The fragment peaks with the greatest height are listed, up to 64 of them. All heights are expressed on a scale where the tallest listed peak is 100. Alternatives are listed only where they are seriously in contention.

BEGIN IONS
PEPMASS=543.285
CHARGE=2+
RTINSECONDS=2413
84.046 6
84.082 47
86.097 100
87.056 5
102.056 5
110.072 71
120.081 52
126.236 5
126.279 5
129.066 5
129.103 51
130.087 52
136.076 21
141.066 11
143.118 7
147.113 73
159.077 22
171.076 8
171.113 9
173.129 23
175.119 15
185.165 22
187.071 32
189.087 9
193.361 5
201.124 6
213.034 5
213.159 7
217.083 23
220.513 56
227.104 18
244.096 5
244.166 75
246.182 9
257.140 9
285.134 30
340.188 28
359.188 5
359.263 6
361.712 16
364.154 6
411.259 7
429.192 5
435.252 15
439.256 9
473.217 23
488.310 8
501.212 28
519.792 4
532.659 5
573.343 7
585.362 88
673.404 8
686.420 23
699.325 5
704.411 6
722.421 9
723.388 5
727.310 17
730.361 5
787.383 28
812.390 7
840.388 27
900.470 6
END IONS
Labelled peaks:
| m/z | ion |
|---|---|
| 147.113 | y1 |
| 246.182 | y2 |
| 359.263 | y3 |
| 488.310 | y4 |
| 585.362 | y5 |
| 722.421 | y6 |
| 361.712 | y6^2 |
| 435.252 | y7^2 |
| 217.083 | b2 |
| 364.154 | b3 |
| 501.212 | b4 |
| 727.310 | b6 |
| 840.388 | b7 |
| 129.103 | y1-18 |
| 130.087 | y1-17 |
| 704.411 | y6-18 |
| 189.087 | a2 |
| 473.217 | a4 |
| 185.165 | int. LV-28 |
| 213.159 | int. LV |
| 227.104 | int. PE |
| 257.140 | int. FH-28 |
| 285.134 | int. FH |
| 340.188 | int. PEL |
| 439.256 | int. PELV |
| 84.046 | immonium E-18 |
| 84.082 | immonium K-17 |
| 86.097 | immonium L/I |
| 102.056 | immonium E |
| 110.072 | immonium H |
| 120.081 | immonium F |
What it could be:
* TDFHPELVK | 99%
Mods: none; Formula: C50H76N12O15; Intensity explained: 67%; Backbone bonds with an ion: 7 of 8; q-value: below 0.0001; From protein: Filamin-A (cher, Q9VEN1); Location: 639-647; Species: Drosophila melanogaster; Order not fixed by the main ion series: T1-D2

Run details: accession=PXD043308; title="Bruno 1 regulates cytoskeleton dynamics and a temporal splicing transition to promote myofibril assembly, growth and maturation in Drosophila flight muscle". The sample derives from Drosophila melanogaster. Conditions of this sample: material: flight muscle. Enzymatic digestion was performed using trypsin. Spectra were acquired by HCD fragmentation; the instrument was Q Exactive HF.